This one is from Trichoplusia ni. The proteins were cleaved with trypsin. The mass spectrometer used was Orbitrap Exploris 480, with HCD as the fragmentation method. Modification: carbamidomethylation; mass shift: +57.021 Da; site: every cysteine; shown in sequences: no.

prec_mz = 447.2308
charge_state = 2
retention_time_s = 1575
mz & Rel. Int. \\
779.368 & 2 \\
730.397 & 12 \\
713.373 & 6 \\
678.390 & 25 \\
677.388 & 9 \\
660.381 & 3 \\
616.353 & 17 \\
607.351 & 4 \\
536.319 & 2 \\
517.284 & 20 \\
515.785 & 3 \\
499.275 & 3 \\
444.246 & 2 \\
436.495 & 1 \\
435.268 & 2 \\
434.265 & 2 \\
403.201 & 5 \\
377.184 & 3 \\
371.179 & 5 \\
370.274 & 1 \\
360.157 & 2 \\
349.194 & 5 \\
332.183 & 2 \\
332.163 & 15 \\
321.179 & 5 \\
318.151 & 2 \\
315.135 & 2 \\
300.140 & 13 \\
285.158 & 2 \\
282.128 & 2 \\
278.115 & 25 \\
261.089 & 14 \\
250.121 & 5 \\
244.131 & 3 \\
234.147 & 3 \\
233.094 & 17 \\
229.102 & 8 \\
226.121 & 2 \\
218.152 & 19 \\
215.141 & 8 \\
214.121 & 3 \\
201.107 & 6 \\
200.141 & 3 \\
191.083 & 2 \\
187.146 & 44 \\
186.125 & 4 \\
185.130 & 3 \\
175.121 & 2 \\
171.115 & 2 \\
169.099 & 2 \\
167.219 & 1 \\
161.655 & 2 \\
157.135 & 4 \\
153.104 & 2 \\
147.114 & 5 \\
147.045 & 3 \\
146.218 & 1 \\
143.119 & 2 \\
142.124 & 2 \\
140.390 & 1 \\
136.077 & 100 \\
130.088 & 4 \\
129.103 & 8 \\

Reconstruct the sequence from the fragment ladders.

In neutral form, the 2+ precursor at m/z 447.2308 has a mass of 892.447 Da.

y series (read from the C-terminus; start 19.018, water plus a proton):
y1 147.114: +128.096 = K
y2 218.152: +71.038 = A
y3 349.194: +131.042 = M
y5 517.284: +168.090 = a gap that may be A + P (this step gives no order)
y6 616.353: +99.069 = V
y7 730.397: +114.044 = N
Intact peptide (MH+) less the final y ion: 163.06 = Y

b ions in order from the N-terminus, measured from a proton (1.007):
b2 278.115: +277.108 = a gap that may be N + Y (this step gives no order)
b3 377.184: +99.069 = V

Together the steps give YNV{168.090}MAK, with each open stretch written as its mass.

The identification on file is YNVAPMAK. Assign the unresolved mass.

168.090: AP, 168.090 by calculation
Its calculated mass is 892.448 Da, and the precursor gives 892.447.

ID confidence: 0.99
Ions assigned:
129.103 → y1-H2O
130.088 → y1-NH3
136.077 → Imm-Y
143.119 → VA-CO internal
147.114 → y1
169.099 → AP internal
171.115 → VA internal
186.125 → NV-CO internal
200.141 → y2-H2O
201.107 → PM-CO internal
214.121 → NV internal
218.152 → y2
229.102 → PM internal
250.121 → a2
261.089 → b2-NH3
278.115 → b2
285.158 → NVA internal
300.140 → APM internal
332.163 → y3-NH3
349.194 → y3
360.157 → b3-NH3
371.179 → APMA internal
377.184 → b3
517.284 → y5
616.353 → y6
713.373 → y7-NH3
730.397 → y7